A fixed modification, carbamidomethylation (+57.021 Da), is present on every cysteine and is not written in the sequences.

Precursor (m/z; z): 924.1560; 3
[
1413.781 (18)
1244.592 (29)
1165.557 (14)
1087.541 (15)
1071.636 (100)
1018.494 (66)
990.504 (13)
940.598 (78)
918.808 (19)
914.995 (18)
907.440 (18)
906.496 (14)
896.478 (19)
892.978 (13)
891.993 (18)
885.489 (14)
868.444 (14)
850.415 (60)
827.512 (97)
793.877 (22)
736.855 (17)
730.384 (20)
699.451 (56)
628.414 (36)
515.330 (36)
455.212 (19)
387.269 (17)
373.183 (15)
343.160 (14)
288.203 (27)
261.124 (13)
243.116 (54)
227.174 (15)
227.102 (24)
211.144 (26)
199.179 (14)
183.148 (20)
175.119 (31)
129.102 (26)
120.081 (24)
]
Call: SERPLFSSNPELDNLMIQAIQVLR
Posterior probability: 0.99
Mods: none
Molecular formula: C121H200N34O38S
Cleavages seen: 16 of 23
Measured neutral mass: 2769.446 Da
Stretches of unproven order: S1-R3, P4-F6, S7-N9, P10-E11
Fragment ions:
- 175.119: y_1
- 288.203: y_2
- 387.269: y_3
- 515.330: y_4
- 628.414: y_5
- 699.451: y_6
- 827.512: y_7
- 940.598: y_8
- 1071.636: y_9
- 1413.781: y_12
- 373.183: b_3
- 730.384: b_6
- 1018.494: b_9
- 1244.592: b_11
- 736.855: b_13^2
- 793.877: b_14^2
- 850.415: b_15^2
- 990.504: a_9
- 183.148: PL-CO internal
- 211.144: PL internal
- 227.102: PE internal
- 343.160: LDN internal
- 455.212: PELD internal
- 120.081: imm F

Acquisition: Experimental condition: run type: standard. MS/MS fragmentation: HCD. These are synthetic peptides, not a digest.